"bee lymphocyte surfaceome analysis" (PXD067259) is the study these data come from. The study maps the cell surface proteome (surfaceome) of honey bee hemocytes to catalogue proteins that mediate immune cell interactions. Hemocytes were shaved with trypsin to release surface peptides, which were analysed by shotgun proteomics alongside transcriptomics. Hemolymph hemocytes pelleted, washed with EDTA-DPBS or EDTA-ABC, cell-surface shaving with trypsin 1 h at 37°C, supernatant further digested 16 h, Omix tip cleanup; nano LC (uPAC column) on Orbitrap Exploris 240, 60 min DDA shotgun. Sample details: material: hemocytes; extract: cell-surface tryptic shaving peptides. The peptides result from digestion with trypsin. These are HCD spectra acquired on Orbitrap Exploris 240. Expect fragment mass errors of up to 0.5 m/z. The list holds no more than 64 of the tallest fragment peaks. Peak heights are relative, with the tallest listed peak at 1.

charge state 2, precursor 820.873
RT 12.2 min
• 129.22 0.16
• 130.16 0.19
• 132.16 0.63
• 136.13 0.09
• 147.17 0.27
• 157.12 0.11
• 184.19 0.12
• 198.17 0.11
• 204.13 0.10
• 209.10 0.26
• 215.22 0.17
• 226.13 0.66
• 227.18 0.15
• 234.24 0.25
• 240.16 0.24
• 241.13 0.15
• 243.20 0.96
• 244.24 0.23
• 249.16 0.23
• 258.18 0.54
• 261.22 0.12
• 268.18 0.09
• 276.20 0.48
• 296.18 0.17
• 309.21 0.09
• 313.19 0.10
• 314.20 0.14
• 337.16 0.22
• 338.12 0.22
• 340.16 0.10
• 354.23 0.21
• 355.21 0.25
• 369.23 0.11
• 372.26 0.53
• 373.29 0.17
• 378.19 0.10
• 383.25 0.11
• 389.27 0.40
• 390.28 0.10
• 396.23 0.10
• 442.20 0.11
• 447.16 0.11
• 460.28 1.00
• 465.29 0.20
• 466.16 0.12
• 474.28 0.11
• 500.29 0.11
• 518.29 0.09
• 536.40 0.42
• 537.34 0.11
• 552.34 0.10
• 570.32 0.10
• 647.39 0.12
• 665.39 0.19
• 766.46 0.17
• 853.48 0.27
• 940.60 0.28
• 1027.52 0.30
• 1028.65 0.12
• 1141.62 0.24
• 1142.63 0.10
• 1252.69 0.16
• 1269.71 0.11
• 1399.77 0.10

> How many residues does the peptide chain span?
Residue count: 14.

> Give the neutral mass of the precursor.
1639.731 Da, the result of (m/z minus 1.00728) times 2.

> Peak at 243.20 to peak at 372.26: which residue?
The residue matching the gap of 129.06 is glutamate (E), residue mass 129.04.

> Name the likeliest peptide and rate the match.
NQEQNSSSTEFIEK - 99%

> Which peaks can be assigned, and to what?
| m/z | ion |
|---|---|
| 129.22 | y1-H2O |
| 130.16 | y1-NH3 |
| 147.17 | y1 |
| 215.22 | a2 |
| 226.13 | b2-NH3 |
| 243.20 | b2 |
| 258.18 | y2-H2O |
| 276.20 | y2 |
| 354.23 | b3-H2O |
| 355.21 | b3-NH3 |
| 372.26 | b3 |
| 373.29 | b3 isotope |
| 389.27 | y3 |
| 390.28 | y3 isotope |
| 500.29 | b4 |
| 536.40 | y4 |
| 537.34 | y4 isotope |
| 647.39 | y5-H2O |
| 665.39 | y5 |
| 766.46 | y6 |
| 853.48 | y7 |
| 940.60 | y8 |
| 1027.52 | y9 |
| 1028.65 | y9 isotope |
| 1141.62 | y10 |
| 1142.63 | y10 isotope |
| 1252.69 | b11 or y11-NH3 |
| 1269.71 | y11 |

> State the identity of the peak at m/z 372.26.
The ion at m/z 372.26 is b3, corresponding to the first 3 residues (NQE), charge 1+.

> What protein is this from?
Sorting nexin-2 (LOC725492, A0A7M7MH00), residues 212 to 225.

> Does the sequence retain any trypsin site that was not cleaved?
It has none.